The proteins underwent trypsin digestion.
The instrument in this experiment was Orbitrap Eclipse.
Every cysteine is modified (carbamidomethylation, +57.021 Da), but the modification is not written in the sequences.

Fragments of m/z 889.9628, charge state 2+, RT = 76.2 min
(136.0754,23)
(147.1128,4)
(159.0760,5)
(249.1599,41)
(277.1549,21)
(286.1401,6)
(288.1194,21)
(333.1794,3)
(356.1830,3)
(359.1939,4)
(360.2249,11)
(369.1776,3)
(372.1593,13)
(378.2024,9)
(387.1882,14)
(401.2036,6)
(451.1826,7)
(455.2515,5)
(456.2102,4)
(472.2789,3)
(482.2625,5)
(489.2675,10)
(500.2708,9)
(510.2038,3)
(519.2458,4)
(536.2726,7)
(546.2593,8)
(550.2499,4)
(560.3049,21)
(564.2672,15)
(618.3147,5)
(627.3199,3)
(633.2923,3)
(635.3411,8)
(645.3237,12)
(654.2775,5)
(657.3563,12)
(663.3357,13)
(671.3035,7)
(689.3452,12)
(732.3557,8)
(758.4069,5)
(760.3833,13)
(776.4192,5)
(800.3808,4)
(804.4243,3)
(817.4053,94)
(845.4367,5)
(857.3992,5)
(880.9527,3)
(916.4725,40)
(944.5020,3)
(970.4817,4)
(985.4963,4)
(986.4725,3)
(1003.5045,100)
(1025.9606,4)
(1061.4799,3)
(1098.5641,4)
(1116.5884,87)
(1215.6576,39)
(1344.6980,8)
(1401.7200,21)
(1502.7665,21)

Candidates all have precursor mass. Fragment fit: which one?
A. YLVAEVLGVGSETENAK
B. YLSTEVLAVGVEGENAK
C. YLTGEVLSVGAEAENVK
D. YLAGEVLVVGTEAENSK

Answer: C
Matched ions (b and y): 3 for A, 3 for B, 19 for C and 3 for D.

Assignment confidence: 99%
What each peak is:
136.0754,imm Y
147.1128,y1
159.0760,internal TG
249.1599,a2
277.1549,b2
286.1401,internal GEV
288.1194,internal TGE
360.2249,y3
378.2024,b3
387.1882,internal TGEV
401.2036,internal LTGE
489.2675,y4
536.2726,a5
546.2593,b5-H2O
560.3049,y5
564.2672,b5
635.3411,a6
645.3237,b6-H2O
663.3357,b6
689.3452,y6
758.4069,b7-H2O
760.3833,y7
776.4192,b7
800.3808,y8-NH3
817.4053,y8
845.4367,b8-H2O
880.9527,parent-H2O^2
916.4725,y9
944.5020,b9-H2O
985.4963,y10-H2O
986.4725,y10-NH3
1003.5045,y10
1116.5884,y11
1215.6576,y12
1344.6980,y13
1401.7200,y14
1502.7665,y15